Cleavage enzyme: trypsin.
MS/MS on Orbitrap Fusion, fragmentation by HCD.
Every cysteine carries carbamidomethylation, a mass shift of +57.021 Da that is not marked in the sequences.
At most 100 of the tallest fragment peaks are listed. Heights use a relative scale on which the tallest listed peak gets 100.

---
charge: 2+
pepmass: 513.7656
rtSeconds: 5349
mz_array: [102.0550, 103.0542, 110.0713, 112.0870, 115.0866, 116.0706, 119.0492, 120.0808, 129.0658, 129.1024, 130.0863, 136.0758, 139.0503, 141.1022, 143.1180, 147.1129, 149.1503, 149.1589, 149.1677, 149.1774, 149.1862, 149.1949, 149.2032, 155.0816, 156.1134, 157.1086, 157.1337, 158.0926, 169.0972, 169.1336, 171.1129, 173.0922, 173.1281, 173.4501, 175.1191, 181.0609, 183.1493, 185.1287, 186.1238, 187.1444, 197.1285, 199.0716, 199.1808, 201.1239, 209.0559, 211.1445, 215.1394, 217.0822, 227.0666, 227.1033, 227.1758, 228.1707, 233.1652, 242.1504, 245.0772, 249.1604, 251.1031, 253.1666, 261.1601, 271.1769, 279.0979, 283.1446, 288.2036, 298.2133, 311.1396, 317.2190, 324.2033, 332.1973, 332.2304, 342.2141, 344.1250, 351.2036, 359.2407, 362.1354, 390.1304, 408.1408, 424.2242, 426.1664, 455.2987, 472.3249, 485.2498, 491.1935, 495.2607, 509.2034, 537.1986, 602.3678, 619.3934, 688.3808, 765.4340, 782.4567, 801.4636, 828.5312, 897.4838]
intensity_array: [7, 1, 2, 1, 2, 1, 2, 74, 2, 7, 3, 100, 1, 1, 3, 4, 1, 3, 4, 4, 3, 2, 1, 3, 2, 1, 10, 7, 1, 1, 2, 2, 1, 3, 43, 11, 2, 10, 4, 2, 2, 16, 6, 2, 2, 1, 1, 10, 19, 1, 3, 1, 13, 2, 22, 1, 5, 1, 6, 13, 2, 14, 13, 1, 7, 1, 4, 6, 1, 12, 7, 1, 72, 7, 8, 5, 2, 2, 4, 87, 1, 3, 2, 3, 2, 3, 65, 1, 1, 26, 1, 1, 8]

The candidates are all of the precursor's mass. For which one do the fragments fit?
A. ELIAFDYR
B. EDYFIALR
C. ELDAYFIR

Option B: EDYFIALR. Compare the matched b and y ions: 2 for A, 9 for B and 3 for C.

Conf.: almost certain
Fragment ions: 102.0550: a1, 112.0870: imm(R-NH3), 120.0808: imm(F), 136.0758: imm(Y), 157.1086: y1-H2O, 157.1337: int. IA-CO, 158.0926: y1-NH3, 175.1191: y1, 185.1287: int. IA, 217.0822: a2, 227.0666: b2-H2O, 233.1652: int. FI-CO, 245.0772: b2, 251.1031: int. DY-CO, 261.1601: int. FI, 271.1769: y2-NH3, 279.0979: int. DY, 283.1446: int. YF-CO, 288.2036: y2, 298.2133: int. IAL, 311.1396: int. YF, 332.1973: int. FIA, 342.2141: y3-NH3, 359.2407: y3, 390.1304: b3-H2O, 408.1408: b3, 424.2242: int. YFI, 426.1664: int. DYF, 455.2987: y4-NH3, 472.3249: y4, 495.2607: int. YFIA, 537.1986: b4-H2O, 602.3678: y5-NH3, 619.3934: y5, 765.4340: y6-NH3, 782.4567: y6, 897.4838: y7